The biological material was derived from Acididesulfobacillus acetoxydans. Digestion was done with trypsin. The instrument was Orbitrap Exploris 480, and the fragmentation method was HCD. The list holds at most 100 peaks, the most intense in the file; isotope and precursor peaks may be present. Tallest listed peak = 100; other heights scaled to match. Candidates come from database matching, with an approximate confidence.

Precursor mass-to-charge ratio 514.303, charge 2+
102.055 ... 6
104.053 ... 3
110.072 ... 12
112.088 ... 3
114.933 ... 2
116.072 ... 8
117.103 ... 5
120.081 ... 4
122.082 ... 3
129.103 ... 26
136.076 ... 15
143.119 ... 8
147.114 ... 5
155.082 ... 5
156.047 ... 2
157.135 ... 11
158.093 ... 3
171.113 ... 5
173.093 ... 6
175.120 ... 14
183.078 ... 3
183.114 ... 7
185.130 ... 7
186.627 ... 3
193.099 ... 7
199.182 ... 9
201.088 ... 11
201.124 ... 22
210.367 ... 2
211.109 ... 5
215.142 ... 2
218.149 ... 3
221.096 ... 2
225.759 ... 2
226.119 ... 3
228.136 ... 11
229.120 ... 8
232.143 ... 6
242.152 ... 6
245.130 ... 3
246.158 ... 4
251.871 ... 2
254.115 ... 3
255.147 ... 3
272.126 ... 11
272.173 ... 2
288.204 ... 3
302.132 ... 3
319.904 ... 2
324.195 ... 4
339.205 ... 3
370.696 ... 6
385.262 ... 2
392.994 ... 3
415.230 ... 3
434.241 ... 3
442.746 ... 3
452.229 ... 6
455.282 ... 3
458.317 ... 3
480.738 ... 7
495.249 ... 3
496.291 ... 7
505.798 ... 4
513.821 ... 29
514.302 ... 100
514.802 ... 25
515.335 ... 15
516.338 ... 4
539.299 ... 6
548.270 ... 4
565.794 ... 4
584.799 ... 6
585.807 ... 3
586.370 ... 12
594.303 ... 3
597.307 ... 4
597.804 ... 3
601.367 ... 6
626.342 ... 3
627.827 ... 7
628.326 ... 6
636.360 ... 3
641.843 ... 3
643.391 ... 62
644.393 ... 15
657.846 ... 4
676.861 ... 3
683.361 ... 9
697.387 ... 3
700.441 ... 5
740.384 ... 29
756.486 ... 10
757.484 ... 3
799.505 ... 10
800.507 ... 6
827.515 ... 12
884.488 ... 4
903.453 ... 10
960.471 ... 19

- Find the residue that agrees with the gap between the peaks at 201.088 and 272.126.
  Difference 71.038, in line with alanine (A) (residue mass 71.037).

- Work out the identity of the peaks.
  175.12 = y1; 288.20 = y2; 586.37 = y6; 643.39 = y7; 827.52 = y9; 201.09 = b2; 272.13 = b3; 158.09 = y1-NH3; 183.08 = b2-H2O; 254.12 = b3-H2O; 102.06 = a1; 173.09 = a2; 514.30 = precursor²⁺; 228.14 = int. GAV; 242.15 = int. ALG; 112.09 = Imm-R-NH3; 514.80 = precursor²⁺+i; 644.39 = y7+i

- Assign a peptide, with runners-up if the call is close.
  EAALGAGAVLR, very strong, 99%
Probable second peptide in the scan: EVLAGLGYGGSGHVAR (3+, m/z 514.94): 229.12 = b2; 246.16 = y2; 626.34 = y6; 683.36 = y7; 740.38 = y8; 903.45 = y9; 960.47 = y10